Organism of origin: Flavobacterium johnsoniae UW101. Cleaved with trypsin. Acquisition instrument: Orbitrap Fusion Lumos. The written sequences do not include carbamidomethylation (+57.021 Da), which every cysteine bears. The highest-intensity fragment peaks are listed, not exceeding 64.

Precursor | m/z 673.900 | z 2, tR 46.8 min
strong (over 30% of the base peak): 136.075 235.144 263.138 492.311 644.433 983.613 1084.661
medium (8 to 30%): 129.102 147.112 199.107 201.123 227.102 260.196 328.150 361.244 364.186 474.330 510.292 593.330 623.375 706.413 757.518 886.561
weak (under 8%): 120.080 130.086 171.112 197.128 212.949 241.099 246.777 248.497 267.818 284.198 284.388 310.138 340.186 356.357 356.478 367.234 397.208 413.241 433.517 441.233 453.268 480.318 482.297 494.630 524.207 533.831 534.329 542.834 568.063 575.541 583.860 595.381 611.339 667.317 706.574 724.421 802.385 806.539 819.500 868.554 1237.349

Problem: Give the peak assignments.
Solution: a2 = 235.14 | y9 = 983.61 | b2 = 263.14 | Imm-Y = 136.08 | y10 = 1084.66 | y9++ = 492.31 | y6 = 644.43 | y7 = 757.52 | internal PE = 227.10 | y8 = 886.56 | y3 = 361.24 | internal TP = 199.11 | internal PEIGLL = 623.38 | y1 = 147.11 | b3 = 364.19 | y1-H2O = 129.10 | internal PEIGL = 510.29 | internal VT = 201.12 | internal TPE = 328.15 | y2 = 260.20 | y4 = 474.33 | internal IG = 171.11 | internal PEI = 340.19 | y1-NH3 = 130.09 | y10-H2O++ isotope = 534.33 | internal PEIG = 397.21 | internal TPE-H2O = 310.14 | y10++ = 542.83 | internal TPEI = 441.23 | internal EIGL = 413.24 | y8-H2O = 868.55 | internal IGL = 284.20 | y10-H2O++ = 533.83 | y11-NH3++ = 583.86

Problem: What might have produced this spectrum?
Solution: YVTPEIGLLTLK
Posterior probability: 99%

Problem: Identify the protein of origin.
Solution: RNA binding S1 domain protein (Fjoh_1021, A5FL63), residues 591 to 602.

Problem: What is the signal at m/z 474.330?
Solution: m/z 474.330 corresponds to y4, i.e. the last 4 residues (LTLK), charge 1+.

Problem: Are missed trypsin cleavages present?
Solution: No site was missed.